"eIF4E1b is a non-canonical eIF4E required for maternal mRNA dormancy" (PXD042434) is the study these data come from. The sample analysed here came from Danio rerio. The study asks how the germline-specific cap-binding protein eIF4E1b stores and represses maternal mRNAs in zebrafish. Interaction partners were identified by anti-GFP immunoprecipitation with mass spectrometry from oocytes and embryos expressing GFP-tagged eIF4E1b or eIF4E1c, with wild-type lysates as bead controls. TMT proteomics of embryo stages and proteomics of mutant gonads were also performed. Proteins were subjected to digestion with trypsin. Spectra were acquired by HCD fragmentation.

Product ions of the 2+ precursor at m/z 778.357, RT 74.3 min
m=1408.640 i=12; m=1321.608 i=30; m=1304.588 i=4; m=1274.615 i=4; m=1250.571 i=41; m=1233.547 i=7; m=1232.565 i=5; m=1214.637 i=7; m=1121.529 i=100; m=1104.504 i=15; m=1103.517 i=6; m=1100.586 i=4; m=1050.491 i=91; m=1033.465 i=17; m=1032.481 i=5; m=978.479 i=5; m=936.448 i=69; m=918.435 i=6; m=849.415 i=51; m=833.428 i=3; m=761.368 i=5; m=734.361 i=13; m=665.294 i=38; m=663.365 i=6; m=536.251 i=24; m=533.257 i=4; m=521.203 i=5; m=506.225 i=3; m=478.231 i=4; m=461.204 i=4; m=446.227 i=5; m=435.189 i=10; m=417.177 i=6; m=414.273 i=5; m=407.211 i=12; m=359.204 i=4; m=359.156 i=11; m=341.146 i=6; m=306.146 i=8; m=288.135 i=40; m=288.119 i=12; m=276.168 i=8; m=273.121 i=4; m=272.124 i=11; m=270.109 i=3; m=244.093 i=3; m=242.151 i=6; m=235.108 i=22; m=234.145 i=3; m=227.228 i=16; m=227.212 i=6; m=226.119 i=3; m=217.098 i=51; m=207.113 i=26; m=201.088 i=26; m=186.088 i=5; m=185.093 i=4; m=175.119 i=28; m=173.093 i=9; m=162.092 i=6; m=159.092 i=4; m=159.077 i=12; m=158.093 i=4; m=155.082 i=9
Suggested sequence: FSAEANSALEEMTR
Match confidence: 0.99
Calculated mass: 1554.6984 Da
Protein: A kinase (PRKA) anchor protein 1b isoform X1 (akap1b, A0AC58HB09)
Taxon: Danio rerio
Order taken from the database: A8-L9
Fragment annotation: 158.093 = y1-NH3, 159.077 = SA internal, 173.093 = AE-CO internal, 175.119 = y1, 186.088 = AN internal, 201.088 = AE internal, 207.113 = a2, 217.098 = b2-H2O, 235.108 = b2, 270.109 = SAE-H2O internal, 272.124 = AEA internal, 273.121 = ANS internal, 276.168 = y2, 288.119 = SAE internal, 288.135 = b3-H2O, 306.146 = b3, 359.156 = SAEA internal, 407.211 = y3, 417.177 = b4-H2O, 435.189 = b4, 478.231 = a5, 506.225 = b5, 536.251 = y4, 665.294 = y5, 849.415 = y7, 918.435 = y8-H2O, 936.448 = y8, 1032.481 = y9-H2O, 1033.465 = y9-NH3, 1050.491 = y9, 1103.517 = y10-H2O, 1104.504 = y10-NH3, 1121.529 = y10, 1232.565 = y11-H2O, 1233.547 = y11-NH3, 1250.571 = y11, 1304.588 = y12-NH3, 1321.608 = y12, 1408.640 = y13